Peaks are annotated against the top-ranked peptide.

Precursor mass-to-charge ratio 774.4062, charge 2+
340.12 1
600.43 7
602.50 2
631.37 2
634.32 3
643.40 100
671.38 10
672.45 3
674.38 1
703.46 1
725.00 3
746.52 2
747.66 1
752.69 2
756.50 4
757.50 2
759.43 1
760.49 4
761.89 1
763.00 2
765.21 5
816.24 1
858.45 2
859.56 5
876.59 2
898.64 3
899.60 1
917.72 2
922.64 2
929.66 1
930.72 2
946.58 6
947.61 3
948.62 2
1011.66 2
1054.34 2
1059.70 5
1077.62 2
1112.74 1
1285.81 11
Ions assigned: {"631.37": "y5", "859.56": "y7", "946.58": "y8", "1059.70": "y9", "1285.81": "y11", "643.40": "y11^2", "725.00": "y12^2", "671.38": "b6-H2O", "947.61": "y8 iso1"}
Possible identities: {"VYPELSVEEAYIK[Label:13C(6)15N(2)]": 0.99}
Modified residues: a heavy SILAC label on K13; Precursor mass error: -2.1 ppm; Intensity explained: 68%; Bond coverage: 6 of 12; Taxon: Staphylococcus aureus; Observed mass: 1546.798 Da

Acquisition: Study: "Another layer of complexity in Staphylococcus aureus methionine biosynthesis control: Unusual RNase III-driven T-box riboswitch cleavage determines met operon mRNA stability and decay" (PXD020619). The sample was taken from Staphylococcus aureus subsp. aureus str. Newman. The peptides result from digestion with trypsin. How were the ions fragmented? By CID. Low-resolution MS/MS; allow 0.5 m/z on fragment masses.